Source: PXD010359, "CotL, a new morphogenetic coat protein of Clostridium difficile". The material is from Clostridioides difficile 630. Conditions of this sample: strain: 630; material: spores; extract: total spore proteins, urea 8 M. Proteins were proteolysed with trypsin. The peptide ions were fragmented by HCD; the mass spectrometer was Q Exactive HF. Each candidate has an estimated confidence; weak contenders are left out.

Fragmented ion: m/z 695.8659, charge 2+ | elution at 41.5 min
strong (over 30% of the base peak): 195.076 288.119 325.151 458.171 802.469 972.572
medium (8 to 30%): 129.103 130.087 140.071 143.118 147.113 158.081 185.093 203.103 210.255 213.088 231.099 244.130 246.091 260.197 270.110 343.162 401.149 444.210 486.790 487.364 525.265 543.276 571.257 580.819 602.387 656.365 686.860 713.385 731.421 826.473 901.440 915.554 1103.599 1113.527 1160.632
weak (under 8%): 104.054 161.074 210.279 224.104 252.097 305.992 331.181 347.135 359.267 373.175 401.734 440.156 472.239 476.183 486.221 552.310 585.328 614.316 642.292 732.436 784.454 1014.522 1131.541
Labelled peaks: immonium M = 104.054; y1-H2O = 129.103; y1-NH3 = 130.087; y1 = 147.113; a2 = 203.103; b2-H2O = 213.088; b2 = 231.099; int(DK) = 244.130; int(GMG) = 246.091; y2 = 260.197; b3-H2O = 270.110; b3 = 288.119; y3 = 359.267; int(EDK) = 373.175; b4-H2O = 401.149; y7^2 = 401.734; int(AEDK) = 444.210; b5-H2O = 458.171; int(EDKV) = 472.239; b5 = 476.183; y9^2 = 486.790; y4 = 487.364; y10^2 = 552.310; b6-H2O = 571.257; y11^2 = 580.819; y5 = 602.387; b7-H2O = 642.292; prec-H2O^2 = 686.860; y6 = 731.421; y7-H2O = 784.454; y7 = 802.469; y8 = 915.554; y9 = 972.572; y10 = 1103.599; b11-H2O = 1113.527; b11 = 1131.541; y11 = 1160.632
Best match: ETGMGIAEDKVIK
Certainty: near certain
PTMs: none
Elemental formula: C59H103N15O21S
Monoisotopic mass: 1389.7174 Da
Precursor error: -0.1 ppm
Share of listed intensity explained: 67%
Backbone bonds with an ion: 11 of 12
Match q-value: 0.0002
From protein: Aldehyde-alcohol dehydrogenase (adhE1, Q184F6)
Protein's organism: Clostridioides difficile
Observed mass: 1389.717 Da
Residues the ladder does not order: E1-T2